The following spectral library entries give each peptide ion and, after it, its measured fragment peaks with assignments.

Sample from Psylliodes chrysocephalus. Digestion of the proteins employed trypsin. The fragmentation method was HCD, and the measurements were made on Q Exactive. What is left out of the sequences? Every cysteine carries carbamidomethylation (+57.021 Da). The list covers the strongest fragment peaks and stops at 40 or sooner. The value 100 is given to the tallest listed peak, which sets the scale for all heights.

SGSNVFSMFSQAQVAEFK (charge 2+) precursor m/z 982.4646
(147.113,27) "y1"; (199.181,28); (202.082,21) "internal SN"; (294.181,58) "y2"; (328.125,44) "b4-H2O"; (329.106,15) "b4-NH3"; (346.135,59) "b4"; (382.171,14); (400.182,45); (405.215,16) "y3-H2O"
(410.163,21); (417.208,55) "a5"; (423.225,21) "y3"; (427.192,25) "b5-H2O"; (428.175,62) "b5-NH3"; (445.204,99) "b5"; (494.262,66) "y4"; (501.341,22); (547.249,25); (575.245,21) "b6-NH3"
(592.271,21) "b6"; (593.335,36) "y5"; (645.268,18); (701.462,14); (721.391,27) "y6"; (792.439,36); (793.419,14); (920.489,18) "y8"; (1007.516,80) "y9"; (1100.627,27)
(1101.637,37); (1108.568,16); (1154.583,74) "y10"; (1263.703,33); (1264.697,65); (1285.623,44) "y11"; (1363.764,21); (1372.653,81) "y12"; (1464.803,29); (1519.724,100) "y13"
Confidence: 99%

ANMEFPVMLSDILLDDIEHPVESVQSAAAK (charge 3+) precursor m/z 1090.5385
(261.090,16) "internal ME"; (300.101,7) "b3-NH3"; (317.128,21) "b3"; (328.168,11) "internal PVM"; (375.132,7) "internal NME"; (408.158,12) "internal MEF"; (418.177,7) "a4"; (429.143,11) "b4-NH3"; (441.254,7) "internal PVML"; (446.170,28) "b4"
(447.255,7) "y5"; (548.217,11); (565.245,8) "a5"; (576.213,10) "b5-NH3"; (593.238,16) "b5"; (643.311,12) "internal PVMLSD"; (756.398,9); (761.418,7) "y8"; (869.483,10); (893.135,8)
(942.157,10); (961.499,9) "y18 2+"; (1018.036,8) "y19 2+"; (1075.553,9) "y20 2+"; (1086.579,39) "y11"; (1119.071,28) "y21 2+"; (1175.616,23) "y22 2+"; (1176.589,8); (1223.637,16) "y12"; (1241.135,23) "y23 2+"
(1290.669,9) "y24 2+"; (1339.182,100) "y25 2+"; (1352.680,10) "y13"; (1412.715,19) "y26 2+"; (1465.759,7) "y14"; (1580.794,9) "y15"; (1591.801,11); (1695.819,13) "y16"; (1808.909,11) "y17"; (1921.992,9) "y18"
Confidence: 99%

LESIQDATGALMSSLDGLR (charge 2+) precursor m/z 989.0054
(173.128,29) "internal SI-CO"; (175.119,28) "y1"; (201.123,21) "internal SI"; (215.139,24) "a2"; (243.134,61) "b2"; (244.093,24) "internal QD"; (263.088,22); (267.150,15); (295.143,15); (307.143,15)
(312.155,67) "b3-H2O"; (315.130,17) "internal QDA"; (329.182,14) "internal SIQ"; (330.166,78) "b3"; (345.224,90) "y3"; (397.245,18); (404.196,78); (415.255,15); (425.240,27) "b4-H2O"; (460.262,31)
(465.165,21); (518.239,35); (660.370,22) "y6"; (747.402,51) "y7"; (762.366,15); (769.478,28); (840.523,27); (878.440,67) "y8"; (891.408,16); (969.556,27)
(991.524,60) "y9"; (1062.562,28) "y10"; (1082.637,60); (1119.583,100) "y11"; (1220.631,93) "y12"; (1291.668,54) "y13"; (1406.695,76) "y14"; (1409.819,24); (1517.731,20); (1534.753,52) "y15"
Confidence: 99%